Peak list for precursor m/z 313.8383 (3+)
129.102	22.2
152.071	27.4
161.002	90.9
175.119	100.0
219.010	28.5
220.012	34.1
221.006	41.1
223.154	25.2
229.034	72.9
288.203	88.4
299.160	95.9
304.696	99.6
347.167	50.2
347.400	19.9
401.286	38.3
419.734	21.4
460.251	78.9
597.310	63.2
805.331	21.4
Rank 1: TGAIHIGDR, 99%
Mods: none; Cleavages seen: 5 of 8; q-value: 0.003; Protein: Glutamate receptor-interacting protein 1 (GRIP1, Q9Y3R0); Organism: Homo sapiens; Order not fixed by the main ion series: G2-I4, G7-D8
Marked peaks:
129.102	22.2 [?]
152.071	27.4 [?]
161.002	90.9 [?]
175.119	100.0 [y1]
219.010	28.5 [?]
220.012	34.1 [?]
221.006	41.1 [?]
223.154	25.2 [?]
229.034	72.9 [?]
288.203	88.4 [?]
299.160	95.9 [y5++]
304.696	99.6 [?]
347.167	50.2 [y3]
347.400	19.9 [?]
401.286	38.3 [?]
419.734	21.4 [y8++]
460.251	78.9 [y4]
597.310	63.2 [y5]
805.331	21.4 [?]

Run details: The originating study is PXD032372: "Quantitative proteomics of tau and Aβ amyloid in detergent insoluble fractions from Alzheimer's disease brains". The biological material was derived from Homo sapiens. Digestion of the proteins employed trypsin. Instrument and fragmentation method: Orbitrap Eclipse, HCD.